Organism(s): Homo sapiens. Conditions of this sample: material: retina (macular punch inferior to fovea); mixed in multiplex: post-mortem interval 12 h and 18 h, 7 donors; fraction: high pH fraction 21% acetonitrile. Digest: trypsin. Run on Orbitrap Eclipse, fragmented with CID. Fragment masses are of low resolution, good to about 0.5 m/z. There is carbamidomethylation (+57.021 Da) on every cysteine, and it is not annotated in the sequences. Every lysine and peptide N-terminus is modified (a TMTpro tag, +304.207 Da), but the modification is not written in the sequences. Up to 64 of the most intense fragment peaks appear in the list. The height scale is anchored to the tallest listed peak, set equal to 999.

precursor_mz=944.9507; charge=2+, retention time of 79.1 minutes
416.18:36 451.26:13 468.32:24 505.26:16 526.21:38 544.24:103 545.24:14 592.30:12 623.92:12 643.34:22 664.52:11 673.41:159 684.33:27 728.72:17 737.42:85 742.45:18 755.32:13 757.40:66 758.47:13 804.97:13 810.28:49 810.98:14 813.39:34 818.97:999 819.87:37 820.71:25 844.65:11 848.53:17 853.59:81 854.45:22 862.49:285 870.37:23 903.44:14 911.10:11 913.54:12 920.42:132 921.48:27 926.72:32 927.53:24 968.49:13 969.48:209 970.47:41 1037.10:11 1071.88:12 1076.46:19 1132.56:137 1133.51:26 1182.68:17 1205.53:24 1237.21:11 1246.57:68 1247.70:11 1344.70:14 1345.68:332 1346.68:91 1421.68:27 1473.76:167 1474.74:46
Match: YSEEGVYNVQYSF (confident)
PTMs: only the fixed ones
Chemical formula: C81[13C]7H122N16[15N]2O28
Precursor error: +0.9 ppm
Intensity explained: 45%
Cleavages seen: 9 of 12
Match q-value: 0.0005
Protein: Palmitoyl-protein thioesterase ABHD10, mitochondrial (ABHD10, Q9NUJ1)
Position in protein: 209-221
Species: Homo sapiens
Cleavage: one end was not made by the enzyme
Stretches of unproven order: S2-E3, Y11-F13
Fragment annotation:
y3 416.18
y4 544.24
y5 643.34
y6 757.40
y7 920.42
y10 1205.53
y12 1421.68
b1 468.32
b3 684.33
b4 813.39
b5 870.37
b6 969.48
b7 1132.56
b8 1246.57
b9 1345.68
b10 1473.76
y4-H2O 526.21
y4 M+1 545.24
y6 M+1 758.47
y7 M+1 921.48
b6 M+1 970.47
b7 M+1 1133.51
b8 M+1 1247.70
b9 M+1 1346.68
b10 M+1 1474.74